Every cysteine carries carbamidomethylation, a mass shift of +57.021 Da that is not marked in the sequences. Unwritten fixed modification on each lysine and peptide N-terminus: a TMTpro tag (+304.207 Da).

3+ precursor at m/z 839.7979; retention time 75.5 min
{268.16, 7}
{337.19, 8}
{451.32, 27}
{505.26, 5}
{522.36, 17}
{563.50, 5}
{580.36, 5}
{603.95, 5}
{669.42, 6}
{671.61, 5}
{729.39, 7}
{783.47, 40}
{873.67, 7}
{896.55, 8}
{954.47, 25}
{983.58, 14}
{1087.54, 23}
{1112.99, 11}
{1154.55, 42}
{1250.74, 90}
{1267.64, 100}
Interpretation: SMM(+15.99)GGGLAEIPGLSINFAK
Assignment confidence: 0.50
Lower-ranked matches: SM(+15.99)MGGGLAEIPGLSINFAK 0.50
Same sequence; the site is what is uncertain.
Protein: Peroxisomal multifunctional enzyme type 2 (HSD17B4, P51659)
Peaks accounted for for the first candidate: {"y1": 451.32, "y2": 522.36, "y3": 669.42, "y4": 783.47, "y5": 896.55, "y6": 983.58, "y9": 1250.74, "b7": 954.47, "b9": 1154.55, "b10": 1267.64, "internal IPG": 268.16}

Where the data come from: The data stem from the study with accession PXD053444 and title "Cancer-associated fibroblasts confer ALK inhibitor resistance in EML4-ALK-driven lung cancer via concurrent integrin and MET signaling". The analysed material came from Homo sapiens. The sample: run type: fraction series; extract: whole proteome (no phospho-enrichment); tmt channels: vehicle (DMSO) or ALK inhibitor (AL1), monoculture or coculture with fibroblasts, 4 replicates each; fraction: 23. Protease for the digest: trypsin. The mass spectrometer used for acquisition was Q Exactive.